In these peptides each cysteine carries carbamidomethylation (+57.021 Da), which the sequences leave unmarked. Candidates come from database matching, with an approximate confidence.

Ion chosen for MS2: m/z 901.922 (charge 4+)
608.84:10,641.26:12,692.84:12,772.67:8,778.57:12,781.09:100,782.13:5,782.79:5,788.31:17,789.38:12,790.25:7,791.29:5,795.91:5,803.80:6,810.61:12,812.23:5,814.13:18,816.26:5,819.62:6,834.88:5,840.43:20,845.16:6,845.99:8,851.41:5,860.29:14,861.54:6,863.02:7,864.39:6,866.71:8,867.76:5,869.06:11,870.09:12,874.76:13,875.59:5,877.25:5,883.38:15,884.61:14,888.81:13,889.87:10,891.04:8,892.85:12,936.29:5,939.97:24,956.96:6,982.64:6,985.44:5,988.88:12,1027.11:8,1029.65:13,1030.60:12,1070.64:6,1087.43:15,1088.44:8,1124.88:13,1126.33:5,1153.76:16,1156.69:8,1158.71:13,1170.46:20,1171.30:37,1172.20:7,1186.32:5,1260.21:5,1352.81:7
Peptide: IHDLIGTHTDIPAPDMGTNSQTMAWIFDEYSK
How sure: 99%
Mods: none
Share of listed intensity explained: 20%
Cleavages seen: 9 of 31
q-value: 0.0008
Precursor neutral mass: 3603.659 Da
Order not fixed by the main ion series: I1-I11, P12-A13, P14-M16, T18-A24, D28-S31
Assignments: 641.26 y(5); 788.31 y(6); 1087.43 y(8); 608.84 b(11)^2; 692.84 b(13)^2; 864.39 b(16)^2; 892.85 b(17)^2; 1352.81 b(25)^2; 1153.76 b(31)^3; 883.38 y(7)-18; 1158.71 b(22)^2 or y(9); 1088.44 y(8) M+1

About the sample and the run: Enzymatic digestion was performed using trypsin. Peptide fragmentation: CID. MS2 resolution: low (0.5 m/z tolerance).